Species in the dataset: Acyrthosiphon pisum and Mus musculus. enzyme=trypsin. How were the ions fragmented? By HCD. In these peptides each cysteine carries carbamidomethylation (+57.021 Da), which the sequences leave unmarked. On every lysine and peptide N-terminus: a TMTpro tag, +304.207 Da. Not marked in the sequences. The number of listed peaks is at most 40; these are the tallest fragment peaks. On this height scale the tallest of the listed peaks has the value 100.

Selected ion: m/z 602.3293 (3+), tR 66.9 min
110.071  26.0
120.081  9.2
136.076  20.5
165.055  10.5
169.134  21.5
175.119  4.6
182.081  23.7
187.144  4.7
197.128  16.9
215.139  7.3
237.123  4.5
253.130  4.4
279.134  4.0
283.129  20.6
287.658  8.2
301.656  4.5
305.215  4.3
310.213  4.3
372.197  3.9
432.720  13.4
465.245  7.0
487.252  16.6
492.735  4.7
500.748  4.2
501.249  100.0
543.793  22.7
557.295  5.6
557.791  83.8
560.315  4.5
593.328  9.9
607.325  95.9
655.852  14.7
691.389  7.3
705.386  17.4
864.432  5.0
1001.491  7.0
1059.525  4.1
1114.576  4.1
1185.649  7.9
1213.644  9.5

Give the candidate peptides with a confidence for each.
RCNEHLVPVLTY - 98%

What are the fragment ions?
182.081 is y1+, 283.129 is y2+, 864.432 is b4+, 432.720 is b4++, 1001.491 is b5+, 501.249 is b5++, 1114.576 is b6+, 557.791 is b6++, 1213.644 is b7+, 607.325 is b7++, 655.852 is b8++, 705.386 is b9++, 492.735 is b5-NH3++, 1185.649 is a7+, 169.134 is int VP-CO, 187.144 is int LT-CO, 197.128 is int VP, 215.139 is int LT, 310.213 is int LVP, 110.071 is imm H, 136.076 is imm Y, 305.215 is whole tag

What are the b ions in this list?
b4, b5, b6, b7, b8 and b9.

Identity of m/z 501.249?
m/z 501.249 corresponds to b5++, i.e. the first 5 residues (RCNEH), charge 2+.

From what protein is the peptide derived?
Titin (Ttn, A2ASS6, Mus musculus), residues 16417 to 16428.

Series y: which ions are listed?
y1 and y2.